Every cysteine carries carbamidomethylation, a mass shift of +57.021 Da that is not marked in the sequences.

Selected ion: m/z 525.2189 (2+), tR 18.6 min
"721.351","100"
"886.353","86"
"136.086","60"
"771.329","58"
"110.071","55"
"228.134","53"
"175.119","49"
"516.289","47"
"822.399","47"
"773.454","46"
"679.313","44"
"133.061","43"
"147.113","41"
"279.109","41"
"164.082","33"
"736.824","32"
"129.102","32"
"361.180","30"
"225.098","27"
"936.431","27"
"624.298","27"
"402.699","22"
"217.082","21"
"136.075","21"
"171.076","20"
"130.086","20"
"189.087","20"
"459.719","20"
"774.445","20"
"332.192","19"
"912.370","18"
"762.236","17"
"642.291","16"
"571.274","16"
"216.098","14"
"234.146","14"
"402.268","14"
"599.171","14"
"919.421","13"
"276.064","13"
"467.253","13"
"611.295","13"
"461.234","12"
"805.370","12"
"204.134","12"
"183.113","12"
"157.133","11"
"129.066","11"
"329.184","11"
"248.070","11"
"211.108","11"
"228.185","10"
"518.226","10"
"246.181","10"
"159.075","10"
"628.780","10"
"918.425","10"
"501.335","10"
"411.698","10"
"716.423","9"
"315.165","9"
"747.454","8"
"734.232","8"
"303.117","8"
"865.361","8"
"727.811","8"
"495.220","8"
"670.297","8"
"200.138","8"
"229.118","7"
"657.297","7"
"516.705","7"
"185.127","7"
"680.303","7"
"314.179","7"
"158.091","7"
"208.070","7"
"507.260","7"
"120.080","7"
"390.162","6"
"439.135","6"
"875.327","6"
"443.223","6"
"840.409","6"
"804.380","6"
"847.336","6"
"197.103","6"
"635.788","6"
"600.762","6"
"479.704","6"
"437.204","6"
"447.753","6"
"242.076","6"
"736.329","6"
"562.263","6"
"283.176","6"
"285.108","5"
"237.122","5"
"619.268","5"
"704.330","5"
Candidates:
- [+26.0157]-HDCCYIR - 70%
- anything else - 30%
Precursor neutral mass: 1048.423 Da
Peak annotations:
y1+	175.119
y4+	611.295
y5+	771.329
y6+	886.353
b1+	164.082
b2+	279.109
b3+	439.135
b4+	599.171
b5+	762.236
b6+	875.327
y1-NH3+	158.091
a1+	136.086
parent-NH3++	516.705
immonium H	110.071
immonium Y	136.075

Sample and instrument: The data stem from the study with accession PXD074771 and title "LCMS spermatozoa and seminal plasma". Taxonomy: Equus caballus. Experimental condition: material: seminal plasma. Cleavage enzyme: trypsin. Data were collected with HCD fragmentation on Q Exactive HF.